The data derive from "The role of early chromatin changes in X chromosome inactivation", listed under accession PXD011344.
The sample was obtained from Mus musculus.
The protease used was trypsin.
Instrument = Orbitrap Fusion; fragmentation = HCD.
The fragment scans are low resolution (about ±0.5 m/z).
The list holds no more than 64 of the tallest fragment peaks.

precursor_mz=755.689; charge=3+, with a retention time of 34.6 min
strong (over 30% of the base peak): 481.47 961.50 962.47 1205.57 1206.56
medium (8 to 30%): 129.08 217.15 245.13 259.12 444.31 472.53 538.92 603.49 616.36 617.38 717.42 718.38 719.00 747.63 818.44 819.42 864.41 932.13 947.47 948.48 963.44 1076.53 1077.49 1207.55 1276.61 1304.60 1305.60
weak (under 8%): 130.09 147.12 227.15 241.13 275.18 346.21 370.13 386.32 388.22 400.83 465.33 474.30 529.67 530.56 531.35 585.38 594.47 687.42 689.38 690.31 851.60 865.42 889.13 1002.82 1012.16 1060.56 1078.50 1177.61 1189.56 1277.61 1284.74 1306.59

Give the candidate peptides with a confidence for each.
1) RSSISGTEEEEVPFTPDEQK (prob. 99%)

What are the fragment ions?
961.50 y8; 962.47 y8 M+1; 1205.57 b11; 481.47 y8^2; 1206.56 b11 M+1; 616.36 y5; 1304.60 b12; 947.47 b9; 1076.53 b10; 717.42 y6; 818.44 b8; 1305.60 b12 M+1; 538.92 b10^2; 129.08 a1 or y1-18; 1077.49 b10 M+1; 948.48 b9 M+1; 864.41 y7; 617.38 y5 M+1; 603.49 b11^2; 819.42 b8 M+1; 444.31 b4; 689.38 b7; 227.15 b2-17; 865.42 y7 M+1; 1060.56 y9; 474.30 b9^2; 531.35 b5; 594.47 b11-18^2; 690.31 b7 M+1; 386.32 y3-18; 275.18 y2; 147.12 y1; 1189.56 y10